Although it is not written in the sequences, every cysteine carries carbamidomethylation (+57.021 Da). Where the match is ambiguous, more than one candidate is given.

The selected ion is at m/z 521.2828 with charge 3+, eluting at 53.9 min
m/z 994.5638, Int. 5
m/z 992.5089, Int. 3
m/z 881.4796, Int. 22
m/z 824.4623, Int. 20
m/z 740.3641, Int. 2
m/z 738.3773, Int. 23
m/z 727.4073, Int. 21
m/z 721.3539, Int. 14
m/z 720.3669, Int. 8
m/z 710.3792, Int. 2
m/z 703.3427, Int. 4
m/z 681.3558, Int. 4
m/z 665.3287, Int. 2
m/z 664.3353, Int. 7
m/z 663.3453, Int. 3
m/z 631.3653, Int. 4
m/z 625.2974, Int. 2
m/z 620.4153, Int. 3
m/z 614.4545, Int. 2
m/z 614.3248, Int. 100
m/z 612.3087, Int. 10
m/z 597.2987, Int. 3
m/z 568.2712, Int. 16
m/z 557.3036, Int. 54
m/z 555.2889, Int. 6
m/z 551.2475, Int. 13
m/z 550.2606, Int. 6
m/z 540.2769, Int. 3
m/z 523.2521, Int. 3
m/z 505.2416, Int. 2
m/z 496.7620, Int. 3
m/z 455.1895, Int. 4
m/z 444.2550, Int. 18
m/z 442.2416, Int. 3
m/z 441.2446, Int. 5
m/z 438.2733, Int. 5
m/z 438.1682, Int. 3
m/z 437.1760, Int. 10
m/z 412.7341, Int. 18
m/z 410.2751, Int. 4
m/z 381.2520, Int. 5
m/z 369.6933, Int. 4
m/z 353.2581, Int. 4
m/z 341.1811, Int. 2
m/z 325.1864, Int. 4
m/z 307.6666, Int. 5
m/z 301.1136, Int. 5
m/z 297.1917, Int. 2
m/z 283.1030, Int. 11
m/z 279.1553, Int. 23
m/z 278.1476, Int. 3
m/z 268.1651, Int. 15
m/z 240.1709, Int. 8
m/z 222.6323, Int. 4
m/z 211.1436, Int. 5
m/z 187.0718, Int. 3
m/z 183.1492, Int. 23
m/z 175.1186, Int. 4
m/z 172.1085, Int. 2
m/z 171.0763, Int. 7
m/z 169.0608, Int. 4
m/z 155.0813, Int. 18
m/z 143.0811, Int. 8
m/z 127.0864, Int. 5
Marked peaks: 614.3248 y6+, 557.3036 y5+, 183.1492 internal PI-CO, 738.3773 b8+, 279.1553 y5++, 881.4796 y9+, 727.4073 y7+, 824.4623 y8+, 412.7341 y8++, 444.2550 y4+, 155.0813 internal PG, 568.2712 b6+, 268.1651 internal PGL, 721.3539 b8-NH3+, 551.2475 b6-NH3+, 283.1030 b3-H2O+, 437.1760 b5-H2O+, 720.3669 b8-H2O+, 143.0811 internal GP[Oxidation]-CO, 171.0763 internal GP[Oxidation], 664.3353 b7-NH3+, 550.2606 b6-H2O+, 994.5638 y10+, 307.6666 y6++, 127.0864 internal PG-CO, 211.1436 internal PI, 441.2446 y9++, 438.2733 internal PGLLG, 301.1136 b3+, 381.2520 internal PGLL, 222.6323 y4++, 631.3653 y13++, 325.1864 internal GPIG, 169.0608 b2-H2O+, 175.1186 y1+, 681.3558 b7+, 455.1895 b5+, 597.2987 y6-NH3+, 540.2769 y5-NH3+, 663.3453 b7-H2O+, 187.0718 b2+, 710.3792 y7-NH3+
Assignment: EGNPGLLGPIGP[Oxidation]P[Oxidation]GVR 0.75
Measured neutral mass: 1560.827 Da

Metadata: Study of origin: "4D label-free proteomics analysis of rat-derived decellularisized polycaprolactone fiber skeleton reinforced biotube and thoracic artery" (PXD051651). The analysed material came from Rattus norvegicus. Experimental condition: material: decellularized polycaprolactone fiber reinforced biotube. Digestion was done with trypsin. Setup: Orbitrap Fusion, HCD.